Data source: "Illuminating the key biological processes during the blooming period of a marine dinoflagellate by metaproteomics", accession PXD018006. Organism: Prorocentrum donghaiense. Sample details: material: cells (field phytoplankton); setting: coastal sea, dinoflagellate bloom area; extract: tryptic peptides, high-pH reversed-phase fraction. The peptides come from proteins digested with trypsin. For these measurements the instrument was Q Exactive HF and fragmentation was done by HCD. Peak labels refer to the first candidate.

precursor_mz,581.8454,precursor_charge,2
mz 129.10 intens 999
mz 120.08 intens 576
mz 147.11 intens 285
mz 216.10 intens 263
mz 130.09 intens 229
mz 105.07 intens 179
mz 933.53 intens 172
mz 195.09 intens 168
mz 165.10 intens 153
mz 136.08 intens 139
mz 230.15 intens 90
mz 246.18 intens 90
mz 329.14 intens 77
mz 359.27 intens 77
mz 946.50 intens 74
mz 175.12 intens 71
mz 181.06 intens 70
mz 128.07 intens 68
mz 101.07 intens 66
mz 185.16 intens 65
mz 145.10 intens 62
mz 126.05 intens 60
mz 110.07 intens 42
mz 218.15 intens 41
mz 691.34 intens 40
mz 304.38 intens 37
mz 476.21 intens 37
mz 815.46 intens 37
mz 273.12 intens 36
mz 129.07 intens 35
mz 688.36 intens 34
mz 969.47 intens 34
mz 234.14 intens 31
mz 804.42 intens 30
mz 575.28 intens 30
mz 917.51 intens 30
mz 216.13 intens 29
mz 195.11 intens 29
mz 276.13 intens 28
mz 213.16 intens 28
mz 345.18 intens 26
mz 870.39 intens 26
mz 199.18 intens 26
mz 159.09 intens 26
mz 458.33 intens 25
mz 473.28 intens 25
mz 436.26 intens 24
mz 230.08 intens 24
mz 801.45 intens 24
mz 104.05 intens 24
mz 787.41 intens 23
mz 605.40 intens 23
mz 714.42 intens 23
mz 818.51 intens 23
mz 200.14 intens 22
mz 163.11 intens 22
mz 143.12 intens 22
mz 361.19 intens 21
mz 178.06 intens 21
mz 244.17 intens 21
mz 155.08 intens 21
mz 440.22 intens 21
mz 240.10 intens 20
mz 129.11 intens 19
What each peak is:
- y1, 147.11
- y2, 246.18
- y3, 359.27
- y4, 458.33
- y5, 605.40
- y7, 818.51
- y8, 933.53
- b2, 230.15
- b3, 345.18
- b7, 804.42
- b8, 917.51
- y1-H2O, 129.10
- y1-NH3, 130.09
- int DNV, 329.14
- int NVF, 361.19
- int DNVF, 476.21
- imm. F, 120.08
Best candidate: TKDNVFVLVK
Certainty: secure, 99%
Precursor error: +0.4 ppm
Explained intensity: 54%
Neutral mass: 1161.676 Da